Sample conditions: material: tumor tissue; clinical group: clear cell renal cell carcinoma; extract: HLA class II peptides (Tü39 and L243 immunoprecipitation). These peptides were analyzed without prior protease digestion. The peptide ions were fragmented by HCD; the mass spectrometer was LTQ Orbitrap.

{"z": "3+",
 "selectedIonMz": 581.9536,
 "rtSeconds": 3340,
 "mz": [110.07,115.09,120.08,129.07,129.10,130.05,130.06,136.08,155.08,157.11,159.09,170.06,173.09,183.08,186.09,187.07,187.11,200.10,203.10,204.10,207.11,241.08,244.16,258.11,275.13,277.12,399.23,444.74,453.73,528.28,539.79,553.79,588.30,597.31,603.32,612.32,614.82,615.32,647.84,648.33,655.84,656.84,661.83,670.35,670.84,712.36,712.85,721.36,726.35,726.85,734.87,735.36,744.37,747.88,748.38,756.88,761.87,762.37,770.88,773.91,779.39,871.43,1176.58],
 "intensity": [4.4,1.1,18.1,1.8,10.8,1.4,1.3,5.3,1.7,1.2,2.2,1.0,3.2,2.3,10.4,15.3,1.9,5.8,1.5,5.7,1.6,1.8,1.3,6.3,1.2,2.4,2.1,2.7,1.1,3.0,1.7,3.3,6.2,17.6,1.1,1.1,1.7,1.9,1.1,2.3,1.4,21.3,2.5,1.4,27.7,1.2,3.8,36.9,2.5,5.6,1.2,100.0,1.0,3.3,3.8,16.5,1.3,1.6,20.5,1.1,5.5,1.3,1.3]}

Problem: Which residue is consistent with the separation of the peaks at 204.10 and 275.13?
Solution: The gap equals 71.03 and corresponds to alanine (A), which has a residue mass of 71.04.

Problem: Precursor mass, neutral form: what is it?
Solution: Take the m/z, subtract 1.00728, multiply what remains by 3, and you get 1742.839 Da.

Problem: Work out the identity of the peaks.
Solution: 204.10 is y2+ +QG | 275.13 is y3+ +A | 399.23 is b3+ +RLE | 528.28 is b4+ +E | 444.74 is b7++ +FGR | 553.79 is b9++ +FA | 597.31 is b10++ +S | 670.84 is b11++ +F | 735.36 is b12++ +E | 770.88 is b13++ +A | 186.09 is y2-H2O+ | 187.07 is y2-NH3+ | 258.11 is y3-NH3+ | 871.43 is b7-NH3+ | 1176.58 is b10-NH3+ | 588.30 is b10-H2O++ | 661.83 is b11-H2O++ | 726.35 is b12-H2O++ | 726.85 is b12-NH3++ | 761.87 is b13-H2O++ | 762.37 is b13-NH3++ | 200.10 is internal AQ | 277.12 is internal EF | 120.08 is imm(F)

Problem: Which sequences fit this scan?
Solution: RLEEFGRFASFEAQG
ID confidence: 99%

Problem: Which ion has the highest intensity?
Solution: At m/z 735.36 the ion is b12++, which denotes the first 12 residues (RLEEFGRFASFE), charge 2+.

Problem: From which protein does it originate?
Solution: HLA class II histocompatibility antigen, DR alpha chain (HLA-DRA, P01903), residues 69 to 83.